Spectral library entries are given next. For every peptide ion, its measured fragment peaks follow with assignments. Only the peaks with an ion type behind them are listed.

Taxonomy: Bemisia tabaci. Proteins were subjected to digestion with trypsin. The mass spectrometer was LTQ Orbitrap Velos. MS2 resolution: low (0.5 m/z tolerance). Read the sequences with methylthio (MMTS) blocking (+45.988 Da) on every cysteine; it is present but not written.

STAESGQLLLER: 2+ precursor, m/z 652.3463
242.3:11 [b3-H2O+]  304.4:37 [y2+]  389.4:21 [b4+]  417.5:100 [y3+]  418.5:11 [y3+ isotope]  476.3:11 [b5+]  515.3:9 [b6-H2O+]  530.3:65 [y4+]  531.3:11 [y4+ isotope]  533.2:11 [b6+]
549.3:33 [y10-H2O++]  558.4:70 [y10++]  625.4:18 [y5-H2O+]  661.4:12 [b7+]  756.4:14 [b8-H2O+]  771.5:27 [y6+]  772.5:9 [y6+ isotope]  774.3:32 [b8+]  775.4:11 [b8+ isotope]  828.5:71 [y7+]
829.5:17 [y7+ isotope]  869.4:25 [b9-H2O+]  887.4:56 [b9+]  888.4:15 [b9+ isotope]  915.5:91 [y8+]  916.5:35 [y8+ isotope]  982.4:15 [b10-H2O+]  1000.4:25 [b10+]  1001.3:11 [b10+ isotope]  1044.4:26 [y9+]
1045.4:17 [y9+ isotope]  1115.5:19 [y10+]  1116.5:10 [y10+ isotope]  1129.4:13 [b11+]
Match confidence: 99%

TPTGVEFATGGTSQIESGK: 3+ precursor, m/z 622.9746
291.3:53 [y3+]  473.4:81 [y10-H2O++]  523.9:92 [y11-H2O++]  533.0:100 [y11++]  551.1:90 [b12-H2O++]  585.4:36 [b6+]  661.3:51 [y6+]  732.4:51 [b7+]  748.4:70 [y7+]  789.0:86 [b16++]
803.3:75 [b8+]  804.4:22 [b8+ isotope]  904.3:34 [b9+]  906.4:27 [y9+]  963.4:18 [y10+]
Match confidence: 99%